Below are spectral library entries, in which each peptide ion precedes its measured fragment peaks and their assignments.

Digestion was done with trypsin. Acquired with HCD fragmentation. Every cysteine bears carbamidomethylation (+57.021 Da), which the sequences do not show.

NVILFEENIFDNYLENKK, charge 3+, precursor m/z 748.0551
169.098   10 | 173.128   8 | 175.119   8 | 186.124   100 a2 | 199.181   20 internal IL-CO | 214.119   51 b2 |
227.175   10 internal IL | 228.136   9 internal NI | 229.493   6 | 233.164   12 internal LF-CO | 244.094   6 internal EN | 249.125   7 internal FE-CO |
261.159   11 internal LF | 277.119   12 internal FE | 283.142   6 | 316.131   11 | 327.204   18 b3 | 357.249   9 |
389.257   7 y3 | 520.207   7 internal FEEN | 631.379   8 y5 | 633.289   8 | 704.399   8 | 764.387   6 |
817.471   7 | 901.928   7 y14++ | 904.513   15 | 908.478   11 y7 | 958.977   8 | 1015.029   7 y16++ |
1023.521   13 y8 | 1024.502   9 | 1067.580   22 | 1153.584   9 | 1170.574   37 y9 | 1180.653   10 |
1268.641   6 | 1283.673   9 y10 | 1284.660   6 | 1526.747   9 y12
Confidence in the match: 99%

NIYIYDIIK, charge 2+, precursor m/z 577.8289
120.081   46 | 129.103   39 y1-H2O | 130.087   17 y1-NH3 | 136.075   35 immonium Y | 136.243   8 | 141.103   7 |
147.114   19 y1 | 155.118   17 | 183.113   9 | 185.165   55 | 200.140   100 a2 | 204.055   7 |
213.157   9 | 228.135   23 b2 | 249.161   23 internal IY-CO | 260.197   12 y2 | 263.103   7 | 277.155   9 internal IY |
283.141   9 | 294.186   7 | 391.199   8 b3 | 392.183   18 internal IYD | 430.295   7 | 488.311   14 y4 |
498.338   8 | 555.250   16 internal YIYD | 651.375   13 y5 | 678.404   15 | 679.398   17 | 764.451   14 y6 |
794.417   11 | 927.522   35 y7 | 940.504   13 | 941.496   46 | 1040.563   10 | 1150.801   7
Confidence in the match: 99%

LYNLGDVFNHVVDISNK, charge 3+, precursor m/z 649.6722
159.093   8 | 183.113   10 internal IS-H2O | 187.145   9 | 200.139   34 internal NL-CO | 201.124   8 internal IS | 226.119   8 |
228.136   22 internal NL | 249.160   100 a2 | 261.157   18 y2 | 277.156   35 b2 | 278.113   20 internal YN | 348.188   23 y3 |
391.198   25 b3 | 461.273   19 y4 | 515.797   8 | 560.279   9 | 565.269   7 | 576.298   16 y5 |
586.810   10 y10++ | 636.350   8 y11++ | 636.844   8 | 670.305   7 | 675.368   20 y6 | 693.849   7 y12++ |
722.366   28 y13++ | 769.377   8 | 774.430   14 y7 | 778.916   11 y14++ | 835.930   18 y15++ | 909.422   8 |
911.495   10 y8 | 912.502   10 y8 isotope | 983.461   13 | 1025.528   8 y9 | 1096.568   12 | 1172.622   15 y10 |
1173.604   9 | 1210.609   8 | 1443.740   8 y13 | 1444.714   8
Confidence in the match: 99%

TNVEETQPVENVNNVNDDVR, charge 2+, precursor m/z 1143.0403
164.861   5 | 164.972   4 | 175.119   6 y1 | 216.098   25 b2 | 229.119   4 internal VE | 230.114   4 internal TQ |
259.094   4 internal EE | 274.188   24 y2 | 315.168   17 b3 | 358.162   4 internal VEE | 389.216   6 y3 | 427.185   4 b4-NH3 |
444.210   10 b4 | 504.245   3 y4 | 555.246   6 b5-H2O | 573.255   8 b5 | 574.248   3 | 618.284   10 y5 |
639.272   5 | 656.288   7 b6-H2O | 674.305   6 b6 | 717.357   4 y6 | 742.368   4 y13++ | 767.334   5 |
784.349   6 b7-H2O | 785.338   5 b7-NH3 | 802.364   6 b7 | 831.399   6 y7 | 945.434   17 y8 | 1044.505   7 y9 |
1158.548   16 y10 | 1287.591   14 y11 | 1386.669   5 y12 | 1466.688   10 y13-NH3 | 1483.717   100 y13 | 1594.767   7 y14-NH3 |
1611.776   6 y14 | 1712.854   10 | 1713.810   11 | 1841.853   4 y16
Confidence in the match: 99%

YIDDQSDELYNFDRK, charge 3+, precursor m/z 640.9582
185.056   16 internal SD-H2O | 200.140   15 | 202.082   8 | 203.066   7 internal SD | 230.077   24 | 231.057   11 |
234.145   16 | 248.087   9 | 249.160   100 a2 | 277.156   12 b2 | 299.099   10 | 303.215   20 y2 |
317.112   11 | 332.110   7 internal SDE | 347.229   13 | 355.126   6 | 359.120   12 internal DDQ | 418.242   8 y3 |
565.312   12 y4 | 662.331   7 y5-NH3 | 679.354   31 y5 | 699.326   14 y11-NH3++ | 708.337   6 | 731.367   6 |
765.355   9 y12++ | 814.359   7 | 822.864   26 y13++ | 830.422   8 | 831.418   20 | 842.416   41 y6 |
955.503   20 y7 | 963.458   7 | 964.455   8 | 1050.495   7 | 1051.490   13 | 1053.510   7 |
1084.551   14 y8 | 1199.566   15 y9 | 1200.588   10 | 1286.608   22 y10
Confidence in the match: 99%